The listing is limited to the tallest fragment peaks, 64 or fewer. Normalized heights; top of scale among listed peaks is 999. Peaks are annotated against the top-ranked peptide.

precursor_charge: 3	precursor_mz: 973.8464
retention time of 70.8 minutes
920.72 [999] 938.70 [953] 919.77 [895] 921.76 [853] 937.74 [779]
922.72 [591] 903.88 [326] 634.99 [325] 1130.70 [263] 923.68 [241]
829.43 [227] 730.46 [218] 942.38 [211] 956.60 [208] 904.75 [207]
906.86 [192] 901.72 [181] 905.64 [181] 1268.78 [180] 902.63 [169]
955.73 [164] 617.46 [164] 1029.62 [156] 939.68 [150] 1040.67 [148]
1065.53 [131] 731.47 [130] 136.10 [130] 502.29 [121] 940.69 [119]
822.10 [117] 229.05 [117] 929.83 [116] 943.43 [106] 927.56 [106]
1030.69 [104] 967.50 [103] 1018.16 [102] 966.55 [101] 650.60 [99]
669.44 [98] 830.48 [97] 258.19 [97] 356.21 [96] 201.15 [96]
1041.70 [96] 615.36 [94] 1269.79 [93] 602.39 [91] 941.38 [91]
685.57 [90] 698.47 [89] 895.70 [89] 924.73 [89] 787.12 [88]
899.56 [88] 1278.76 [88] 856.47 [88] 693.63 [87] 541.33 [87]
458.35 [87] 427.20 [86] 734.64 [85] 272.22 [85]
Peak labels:
502.29	y4
617.46	y5
730.46	y6
829.43	y7
1029.62	y9
1130.70	y10
272.22	b3
856.47	b8
927.56	b9
1040.67	b10
1268.78	b12
634.99	b12(2+)
822.10	b16(2+)
895.70	b17(2+)
899.56	a9
731.47	y6 M+1
830.48	y7 M+1
1030.69	y9 M+1
1041.70	b10 M+1
1269.79	b12 M+1
Peptide call: VDGEIRDAAIIDVTSSFTSLVLDNVNR - 0.99
Elemental formula: C125H207N35O45
Theoretical neutral mass: 2918.4985 Da
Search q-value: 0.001
Protein match: Titin (TTN, Q8WZ42)
Residues: 23906-23932
Species: Homo sapiens
Measured neutral mass: 2918.517 Da

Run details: Sample origin: Homo sapiens. The sample: material: endomyocardial biopsy, amyloid-rich microdissected area; clinical group: cardiac amyloidosis; extract: S-Trap tryptic digest. Proteins were subjected to digestion with trypsin. Instrument: Orbitrap Fusion (fragmentation by HCD). Fragments were measured at unit resolution, so match them within 0.5 m/z.